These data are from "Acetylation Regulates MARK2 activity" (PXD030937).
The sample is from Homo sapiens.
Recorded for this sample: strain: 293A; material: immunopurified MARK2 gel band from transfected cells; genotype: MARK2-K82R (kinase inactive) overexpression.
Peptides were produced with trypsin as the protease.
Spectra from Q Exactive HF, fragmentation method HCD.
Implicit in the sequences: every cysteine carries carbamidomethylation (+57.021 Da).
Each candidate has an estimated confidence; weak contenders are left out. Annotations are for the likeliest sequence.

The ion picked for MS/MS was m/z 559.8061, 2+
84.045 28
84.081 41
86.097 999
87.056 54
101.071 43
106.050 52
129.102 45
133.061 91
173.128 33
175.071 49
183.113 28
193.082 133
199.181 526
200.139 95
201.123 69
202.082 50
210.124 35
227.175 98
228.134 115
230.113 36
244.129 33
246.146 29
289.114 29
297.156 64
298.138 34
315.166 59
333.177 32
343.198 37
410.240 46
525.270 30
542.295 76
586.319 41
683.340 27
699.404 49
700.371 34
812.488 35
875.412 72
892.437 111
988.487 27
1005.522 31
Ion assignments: {"y1+": 106.050, "y2+": 193.082, "y8+": 892.437, "y9+": 1005.522, "b2+": 227.175, "b6+": 699.404, "b7+": 812.488, "y2-H2O+": 175.071, "y3-H2O+": 289.114, "y8-NH3+": 875.412, "y9-NH3+": 988.487, "a2+": 199.181, "int LN-CO": 200.139, "int NS": 202.082, "int LN": 228.134, "int TQ": 230.113, "int DK": 244.129, "int LNS-H2O": 297.156, "int LNS": 315.166, "int TQL": 343.198, "Q-NH3 immonium": 84.045, "K-NH3 immonium": 84.081, "L/I immonium": 86.097, "N immonium": 87.056, "Q immonium": 101.071}
Best candidate: IIDKTQLNSS, probability 0.99
Mods: none
Chemical formula: C47H83N13O18
Error: -0.2 ppm
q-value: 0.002
Protein: Serine/threonine-protein kinase MARK2 (MARK2, Q7KZI7)
Protein positions: 83-92
Cleavage: one end was not made by the enzyme
Order not fixed by the main ion series: D3-Q6